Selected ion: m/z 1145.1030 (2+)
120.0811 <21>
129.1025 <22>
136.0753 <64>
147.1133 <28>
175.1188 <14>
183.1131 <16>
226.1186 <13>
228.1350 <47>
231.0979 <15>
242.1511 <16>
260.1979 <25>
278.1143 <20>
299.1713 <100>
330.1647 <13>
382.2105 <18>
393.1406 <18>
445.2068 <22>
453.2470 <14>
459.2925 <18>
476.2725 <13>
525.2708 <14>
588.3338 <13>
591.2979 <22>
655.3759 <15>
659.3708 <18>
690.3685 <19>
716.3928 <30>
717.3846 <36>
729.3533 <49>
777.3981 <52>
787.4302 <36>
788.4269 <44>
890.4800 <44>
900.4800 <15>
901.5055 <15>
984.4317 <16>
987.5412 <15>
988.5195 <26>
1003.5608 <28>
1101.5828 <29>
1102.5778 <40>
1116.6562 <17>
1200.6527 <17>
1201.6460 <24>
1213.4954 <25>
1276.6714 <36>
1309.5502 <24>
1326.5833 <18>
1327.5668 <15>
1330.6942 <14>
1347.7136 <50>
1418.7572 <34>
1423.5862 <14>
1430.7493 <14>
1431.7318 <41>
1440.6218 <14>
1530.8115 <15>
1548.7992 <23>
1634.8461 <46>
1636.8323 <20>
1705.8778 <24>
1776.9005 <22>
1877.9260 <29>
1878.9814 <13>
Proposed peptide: LNALTAASEAAC(+57.02)LILSVDETVK [very strong, 99%]
Mods: carbamidomethylation on C12 | Molecular formula: C98H169N25O35S | Calculated monoisotopic mass: 2288.1934 Da | Intensity explained: 41% | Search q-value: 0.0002 | Precursor neutral mass: 2288.191 Da | Order not fixed by the main ion series: L1-N2, S8-E9, E19-V21
Fragment assignments: y1 147.1133 | y4 476.2725 | y5 591.2979 | y6 690.3685 | y7 777.3981 | y8 890.4800 | y9 1003.5608 | y10 1116.6562 | y11 1276.6714 | y12 1347.7136 | y13 1418.7572 | y15 1634.8461 | y16 1705.8778 | y17 1776.9005 | y18 1877.9260 | b2 228.1350 | b3 299.1713 | b7 655.3759 | y1-18 129.1025 | y12-17 1330.6942 | internal ETV 330.1647

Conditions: Proteins were subjected to digestion with trypsin. Measurements were performed with Q Exactive HF as the instrument.